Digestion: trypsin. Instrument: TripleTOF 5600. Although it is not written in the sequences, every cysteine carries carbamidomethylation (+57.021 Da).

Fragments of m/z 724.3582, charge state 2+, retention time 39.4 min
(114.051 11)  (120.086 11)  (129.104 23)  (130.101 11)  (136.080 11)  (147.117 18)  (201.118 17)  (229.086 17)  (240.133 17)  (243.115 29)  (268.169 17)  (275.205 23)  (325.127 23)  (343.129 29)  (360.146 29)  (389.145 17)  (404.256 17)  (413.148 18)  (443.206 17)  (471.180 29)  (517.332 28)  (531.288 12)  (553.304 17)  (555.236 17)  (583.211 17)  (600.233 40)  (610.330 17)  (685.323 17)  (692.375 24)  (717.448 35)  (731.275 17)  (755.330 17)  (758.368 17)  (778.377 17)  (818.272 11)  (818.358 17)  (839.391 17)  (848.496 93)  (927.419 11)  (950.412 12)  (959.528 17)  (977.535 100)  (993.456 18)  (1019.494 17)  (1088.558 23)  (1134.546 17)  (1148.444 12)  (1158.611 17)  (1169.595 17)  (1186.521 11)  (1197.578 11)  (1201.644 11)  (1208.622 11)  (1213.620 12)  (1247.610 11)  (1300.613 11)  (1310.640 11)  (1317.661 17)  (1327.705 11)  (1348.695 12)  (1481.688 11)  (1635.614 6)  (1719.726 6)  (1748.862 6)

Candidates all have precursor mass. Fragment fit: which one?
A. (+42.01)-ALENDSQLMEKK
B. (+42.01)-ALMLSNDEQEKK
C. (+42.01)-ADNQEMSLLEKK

C; (+42.01)-ADNQEMSLLEKK. Compare the matched b and y ions: 2 for A, 2 for B and 13 for C.

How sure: very strong, 99%
Fragment ions: 275.205: y2, 404.256: y3, 517.332: y4, 717.448: y6, 848.496: y7, 977.535: y8, 553.304: y9++, 610.330: y10++, 229.086: b2, 343.129: b3, 471.180: b4, 600.233: b5, 731.275: b6, 129.104: y1-H2O, 959.528: y8-H2O, 1088.558: y9-NH3, 1201.644: y10-H2O, 1317.661: y11-NH3, 583.211: b5-NH3